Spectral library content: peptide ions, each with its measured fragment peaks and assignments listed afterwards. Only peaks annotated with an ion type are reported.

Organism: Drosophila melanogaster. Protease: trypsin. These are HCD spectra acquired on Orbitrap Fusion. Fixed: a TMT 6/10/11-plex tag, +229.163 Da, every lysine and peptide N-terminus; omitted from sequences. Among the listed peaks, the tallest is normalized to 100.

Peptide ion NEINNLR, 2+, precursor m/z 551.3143
<peaks>
m=158.09;h=21 "y1-17"
m=175.12;h=89 "y1"
m=229.09;h=11 "int(NN)"
m=230.17;h=65 "tag ion"
m=271.18;h=13 "y2-17"
m=288.20;h=14 "y2"
m=316.22;h=10 "a1"
m=342.18;h=7 "int(INN)"
m=344.21;h=28 "b1"
m=385.22;h=14 "y3-17"
m=402.24;h=7 "y3"
m=445.26;h=23 "a2"
m=473.26;h=100 "b2"
m=499.26;h=14 "y4-17"
m=516.29;h=12 "y4"
m=542.31;h=8 "p-18^2+"
m=542.80;h=24 "p-17^2+"
m=558.34;h=11 "a3"
m=586.34;h=57 "b3"
m=629.37;h=36 "y5"
m=672.39;h=7 "a4"
m=700.38;h=77 "b4"
m=758.42;h=20 "y6"
m=786.43;h=19 "a5"
m=797.40;h=15 "b5-17"
m=814.43;h=77 "b5"
m=899.51;h=8 "a6"
m=927.51;h=8 "b6"
</peaks>
Probability: 99%